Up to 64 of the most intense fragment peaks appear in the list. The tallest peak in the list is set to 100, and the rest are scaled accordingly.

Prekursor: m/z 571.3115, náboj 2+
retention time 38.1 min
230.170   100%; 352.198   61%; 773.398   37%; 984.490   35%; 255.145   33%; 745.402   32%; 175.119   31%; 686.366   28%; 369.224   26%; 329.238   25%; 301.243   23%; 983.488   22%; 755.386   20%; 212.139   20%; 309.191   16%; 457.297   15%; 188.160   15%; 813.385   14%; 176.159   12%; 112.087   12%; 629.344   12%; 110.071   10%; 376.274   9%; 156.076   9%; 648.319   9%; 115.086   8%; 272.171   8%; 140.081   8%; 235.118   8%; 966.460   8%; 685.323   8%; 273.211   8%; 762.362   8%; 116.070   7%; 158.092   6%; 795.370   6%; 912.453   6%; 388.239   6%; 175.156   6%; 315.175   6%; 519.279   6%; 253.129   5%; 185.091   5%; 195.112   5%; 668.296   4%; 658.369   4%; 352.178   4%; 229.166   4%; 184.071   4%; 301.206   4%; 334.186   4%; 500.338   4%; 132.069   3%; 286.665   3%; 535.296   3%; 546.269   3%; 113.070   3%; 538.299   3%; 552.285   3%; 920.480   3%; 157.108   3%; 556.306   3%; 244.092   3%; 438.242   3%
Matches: {"[+229.1629]-VQDGGSPPR": "99%"}
Mods: a TMT 6/10/11-plex tag on the N-terminus | Chemical formula: C45[13C]4H81N14[15N]O16 | Theoretical neutral mass: 1140.6090 Da | Precursor error: -0.5 ppm | Intensity explained: 64% | Cleavages seen: 7 of 8 | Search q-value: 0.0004 | Observed mass: 1140.608 Da
What each peak is:
* 112.09 = Imm-R-17
* 157.11 = y1-18
* 158.09 = y1-17
* 175.12 = y1
* 185.09 = int SP
* 195.11 = int PP
* 230.17 = cleaved tag
* 244.09 = int QD
* 255.15 = y2-17
* 272.17 = y2
* 301.24 = a1
* 329.24 = b1
* 352.20 = y3-17
* 369.22 = y3
* 438.24 = y4-18
* 457.30 = b2
* 552.29 = y6-18
* 629.34 = b4
* 658.37 = a5
* 668.30 = y7-17
* 685.32 = y7
* 686.37 = b5
* 745.40 = a6
* 755.39 = b6-18
* 773.40 = b6
* 795.37 = y8-18
* 813.39 = y8

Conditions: This sample is of Homo sapiens origin. Proteins were proteolysed with trypsin. The mass spectrometer used for acquisition was Q Exactive.